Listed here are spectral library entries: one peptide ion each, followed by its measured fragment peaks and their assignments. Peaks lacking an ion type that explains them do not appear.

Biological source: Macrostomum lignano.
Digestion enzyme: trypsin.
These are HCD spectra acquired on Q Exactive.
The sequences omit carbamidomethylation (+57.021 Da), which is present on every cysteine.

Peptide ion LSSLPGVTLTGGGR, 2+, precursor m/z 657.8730
127.09 32 int PG-CO
155.08 187 int PG
173.13 248 a2
175.12 51 y1
183.11 186 b2-H2O
183.15 38 int LP-CO
201.12 209 b2
211.14 32 int LP
254.15 141 int PGV
260.16 33 a3
270.15 857 b3-H2O
288.16 116 b3
346.18 102 y4
355.20 46 int SLPG
383.23 57 b4-H2O
447.23 149 y5
457.76 268 y10 2+
560.32 98 y6
661.36 253 y7
760.43 40 y8
817.45 124 y9
897.48 34 y10-NH3
914.51 999 y10
Match probability: 99%